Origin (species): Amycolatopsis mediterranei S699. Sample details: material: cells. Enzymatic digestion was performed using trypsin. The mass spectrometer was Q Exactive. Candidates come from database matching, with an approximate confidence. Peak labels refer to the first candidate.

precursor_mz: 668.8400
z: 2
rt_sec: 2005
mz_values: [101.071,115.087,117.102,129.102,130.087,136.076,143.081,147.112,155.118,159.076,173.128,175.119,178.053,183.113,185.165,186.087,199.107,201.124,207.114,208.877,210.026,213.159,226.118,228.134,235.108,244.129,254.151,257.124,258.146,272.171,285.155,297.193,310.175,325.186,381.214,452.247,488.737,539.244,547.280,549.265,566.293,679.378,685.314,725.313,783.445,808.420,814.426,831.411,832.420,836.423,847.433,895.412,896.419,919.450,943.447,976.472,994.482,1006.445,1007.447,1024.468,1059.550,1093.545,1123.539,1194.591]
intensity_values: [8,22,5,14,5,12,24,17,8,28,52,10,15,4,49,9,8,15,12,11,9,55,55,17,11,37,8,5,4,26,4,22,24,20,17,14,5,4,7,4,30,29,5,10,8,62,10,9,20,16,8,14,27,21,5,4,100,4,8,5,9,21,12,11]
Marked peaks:
147.112: y1 +K
310.175: y2 +Y
381.214: y3 +A
452.247: y4 +A
566.293: y5 +N
679.378: y6 +I
808.420: y7 +E
994.482: y8 +E[Carbamidomethyl]
1093.545: y9 +V
547.280: y9^2+
1194.591: y10 +T
143.081: b2 +AA
244.129: b3 +T
129.102: y1-H2O
130.087: y1-NH3
549.265: y5-NH3
976.472: y8-H2O
488.737: y8-H2O^2+
226.118: b3-H2O
325.186: b4-H2O
115.087: a2
173.128: TV-CO internal
183.113: TV-H2O internal
186.087: NA internal
201.124: TV internal
207.114: AY-CO internal
228.134: IN internal
235.108: AY internal
257.124: NAA internal
136.076: imm Y
Sequences that fit:
1) AATVE[Carbamidomethyl]EINAAYK, probability 0.80
2) AATVEE[Carbamidomethyl]INAAYK, probability 0.10
Organism: Amycolatopsis mediterranei | Measured neutral mass: 1335.665 Da